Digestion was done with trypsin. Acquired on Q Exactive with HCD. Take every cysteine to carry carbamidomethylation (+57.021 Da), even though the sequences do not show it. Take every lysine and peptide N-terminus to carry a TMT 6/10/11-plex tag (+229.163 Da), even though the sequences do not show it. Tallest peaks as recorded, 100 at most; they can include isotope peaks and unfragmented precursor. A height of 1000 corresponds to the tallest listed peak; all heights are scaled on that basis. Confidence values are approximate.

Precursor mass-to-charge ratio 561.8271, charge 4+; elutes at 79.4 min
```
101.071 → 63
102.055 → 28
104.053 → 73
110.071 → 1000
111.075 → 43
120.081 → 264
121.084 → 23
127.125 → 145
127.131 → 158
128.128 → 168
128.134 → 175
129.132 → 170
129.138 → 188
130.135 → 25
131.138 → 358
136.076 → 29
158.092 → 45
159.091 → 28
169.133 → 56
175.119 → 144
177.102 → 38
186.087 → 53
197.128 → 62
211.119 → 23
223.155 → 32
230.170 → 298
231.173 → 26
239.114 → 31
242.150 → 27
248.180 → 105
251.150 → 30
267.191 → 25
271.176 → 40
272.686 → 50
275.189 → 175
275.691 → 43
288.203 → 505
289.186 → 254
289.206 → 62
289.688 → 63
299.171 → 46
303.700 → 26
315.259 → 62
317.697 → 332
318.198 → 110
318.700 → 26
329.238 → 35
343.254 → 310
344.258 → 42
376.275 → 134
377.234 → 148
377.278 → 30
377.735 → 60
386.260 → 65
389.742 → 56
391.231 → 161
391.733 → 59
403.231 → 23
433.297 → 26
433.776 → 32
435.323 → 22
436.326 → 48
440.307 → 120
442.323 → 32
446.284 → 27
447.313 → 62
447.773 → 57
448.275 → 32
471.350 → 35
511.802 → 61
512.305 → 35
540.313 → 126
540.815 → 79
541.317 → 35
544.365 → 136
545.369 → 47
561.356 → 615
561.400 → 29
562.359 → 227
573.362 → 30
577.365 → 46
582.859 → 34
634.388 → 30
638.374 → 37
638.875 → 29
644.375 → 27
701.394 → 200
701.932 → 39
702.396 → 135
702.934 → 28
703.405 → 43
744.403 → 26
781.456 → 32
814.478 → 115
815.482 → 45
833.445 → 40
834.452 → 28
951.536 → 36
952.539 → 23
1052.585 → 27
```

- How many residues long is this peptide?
  Peptide length = 18 residues.

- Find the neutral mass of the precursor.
  In daltons, 2243.279, from (m/z − 1.00728) × 4.

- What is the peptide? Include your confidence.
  {"LPHGFLQGLTHLGQIDLR": 0.99}

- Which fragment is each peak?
  101.071	Imm-Q
110.071	Imm-H
111.075	Imm-H 13C
120.081	Imm-F
121.084	Imm-F 13C
127.125	reporter
127.131	reporter
128.128	reporter
128.134	reporter
129.132	reporter
129.138	reporter
130.135	reporter
131.138	reporter
158.092	y(1)-NH3
175.119	y(1)
186.087	int(QG)
211.119	int(TH-CO)
223.155	int(HL-CO)
230.170	tag ion
231.173	tag ion 13C
239.114	int(TH)
242.150	int(LQ)
251.150	int(HL)
271.176	y(2)-NH3
288.203	y(2)
289.186	b(3)++
289.206	y(2) 13C
289.688	b(3)++ 13C
299.171	int(LQG)
315.259	a(1)
317.697	b(4)++
318.198	b(4)++ 13C
318.700	b(4)++ 13C2
343.254	b(1)
344.258	b(1) 13C
391.231	b(5)++
391.733	b(5)++ 13C
403.231	y(3)
440.307	b(2)
447.773	b(6)++
448.275	b(6)++ 13C
511.802	b(7)++
512.305	b(7)++ 13C
540.313	b(8)++
540.815	b(8)++ 13C
541.317	b(8)++ 13C2
577.365	b(3)
634.388	b(4)
638.374	b(10)-H2O++
638.875	b(10)-H2O++ 13C
644.375	y(5)
701.394	y(6)
702.396	y(6) 13C
703.405	y(6) 13C2
781.456	b(5)
814.478	y(7)
815.482	y(7) 13C
951.536	y(8)
952.539	y(8) 13C
1052.585	y(9)

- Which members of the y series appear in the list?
  y1, y2, y3, y5, y6, y7, y8 and y9.

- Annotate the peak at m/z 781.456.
  At m/z 781.456: b(5), corresponding to the first 5 residues (LPHGF), charge 1+.

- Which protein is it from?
  LRRCT domain-containing protein (I3KYC2), residues 371 to 388.

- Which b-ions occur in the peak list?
  b1, b2, b3, b4, b5, b6, b7 and b8.